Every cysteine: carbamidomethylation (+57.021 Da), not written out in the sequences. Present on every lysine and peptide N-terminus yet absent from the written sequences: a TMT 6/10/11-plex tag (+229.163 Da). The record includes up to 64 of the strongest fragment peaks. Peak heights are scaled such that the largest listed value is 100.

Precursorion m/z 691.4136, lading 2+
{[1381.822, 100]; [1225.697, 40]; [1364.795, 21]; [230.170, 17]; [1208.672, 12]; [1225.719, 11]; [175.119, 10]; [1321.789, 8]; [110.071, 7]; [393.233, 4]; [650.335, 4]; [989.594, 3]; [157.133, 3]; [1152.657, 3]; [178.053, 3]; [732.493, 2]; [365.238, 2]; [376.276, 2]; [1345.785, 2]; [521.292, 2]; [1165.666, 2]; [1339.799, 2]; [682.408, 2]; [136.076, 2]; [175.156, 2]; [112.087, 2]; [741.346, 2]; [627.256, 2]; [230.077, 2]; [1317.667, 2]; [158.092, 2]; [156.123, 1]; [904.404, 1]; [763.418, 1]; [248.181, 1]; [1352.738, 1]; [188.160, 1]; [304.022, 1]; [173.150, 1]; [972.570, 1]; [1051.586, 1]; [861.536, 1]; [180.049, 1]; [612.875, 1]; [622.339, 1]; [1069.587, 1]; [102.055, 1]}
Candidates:
  YQEISKR - 0.90
Elemental formula: C56[13C]8H106N14[15N]2O17; Theoretical neutral mass: 1380.8131 Da; Error: -0.3 ppm; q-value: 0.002; Protein: NADH dehydrogenase [ubiquinone] 1 alpha subcomplex subunit 7 (NDUFA7, O95182); Protein positions: 28-34; Species: Homo sapiens; Measured neutral mass: 1380.813 Da; Order not shown by the fragments: S5-K6
Fragment assignments: 1381.822 p, 230.170 whole tag, 175.119 y1, 393.233 b1, 650.335 b3, 989.594 y6, 732.493 y4, 365.238 a1, 521.292 b2, 682.408 p-H2O(2+), 136.076 imm. Y, 112.087 imm. R-NH3, 158.092 y1-NH3, 763.418 b4, 972.570 y6-NH3, 861.536 y5, 622.339 a3, 102.055 imm. E

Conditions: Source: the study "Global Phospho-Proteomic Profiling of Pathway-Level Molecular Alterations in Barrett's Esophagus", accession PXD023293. The sample was taken from Homo sapiens. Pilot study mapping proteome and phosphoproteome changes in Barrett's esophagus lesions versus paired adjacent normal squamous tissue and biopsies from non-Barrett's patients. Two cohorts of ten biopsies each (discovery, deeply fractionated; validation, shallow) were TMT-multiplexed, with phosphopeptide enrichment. The protease used was trypsin. Acquired on Q Exactive HF-X. Peaks come from MaxQuant's processed lists, in which most multiply charged fragments are given as 1+.